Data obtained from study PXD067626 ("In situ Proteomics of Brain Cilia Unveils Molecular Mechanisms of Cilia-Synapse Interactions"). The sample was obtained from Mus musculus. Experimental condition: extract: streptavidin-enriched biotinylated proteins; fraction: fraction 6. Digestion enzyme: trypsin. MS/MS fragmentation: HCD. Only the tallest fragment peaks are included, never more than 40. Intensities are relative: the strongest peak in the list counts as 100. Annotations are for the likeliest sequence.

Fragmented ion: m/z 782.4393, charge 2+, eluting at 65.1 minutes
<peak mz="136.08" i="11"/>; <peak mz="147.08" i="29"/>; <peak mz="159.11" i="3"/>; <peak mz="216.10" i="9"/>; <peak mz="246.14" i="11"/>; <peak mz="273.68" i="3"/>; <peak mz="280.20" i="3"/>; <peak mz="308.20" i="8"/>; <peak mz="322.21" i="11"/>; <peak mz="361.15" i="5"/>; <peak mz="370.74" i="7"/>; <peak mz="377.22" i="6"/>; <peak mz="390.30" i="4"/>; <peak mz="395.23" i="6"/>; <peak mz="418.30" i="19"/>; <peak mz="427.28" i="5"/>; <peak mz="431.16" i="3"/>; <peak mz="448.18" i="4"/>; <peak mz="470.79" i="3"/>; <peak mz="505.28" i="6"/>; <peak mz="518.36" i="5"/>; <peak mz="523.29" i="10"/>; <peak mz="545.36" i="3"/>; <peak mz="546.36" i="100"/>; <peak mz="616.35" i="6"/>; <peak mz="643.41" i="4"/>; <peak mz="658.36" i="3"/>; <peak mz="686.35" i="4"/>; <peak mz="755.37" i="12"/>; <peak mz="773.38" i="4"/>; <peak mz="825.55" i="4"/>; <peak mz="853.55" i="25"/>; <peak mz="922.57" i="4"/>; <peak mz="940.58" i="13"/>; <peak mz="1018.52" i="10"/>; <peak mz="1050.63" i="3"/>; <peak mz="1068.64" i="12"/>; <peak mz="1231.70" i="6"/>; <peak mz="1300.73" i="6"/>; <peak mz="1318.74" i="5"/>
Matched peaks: {"immonium Y": 136.08, "y1+": 147.08, "internal SQ": 216.10, "y2+": 246.14, "internal PPL": 308.20, "a1+": 390.30, "internal PPLS": 395.23, "b1+": 418.30, "a2+": 518.36, "internal PPLSQ": 523.29, "b2+": 546.36, "b3+": 643.41, "internal PPLSQY": 686.35, "a5+": 825.55, "b5+": 853.55, "b6-H2O+": 922.57, "b6+": 940.58, "y9+": 1018.52, "b7-H2O+": 1050.63, "b7+": 1068.64, "b8+": 1231.70, "b9-H2O+": 1300.73, "b9+": 1318.74}
Plausible peptides: {"(tmtpro)-LQPPLSQYSVQ": "confident"}
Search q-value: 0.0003 | From protein: Tenascin-R (Tnr, Q8BYI9) | Observed mass: 1562.864 Da | Order not fixed by the main ion series: P4-L5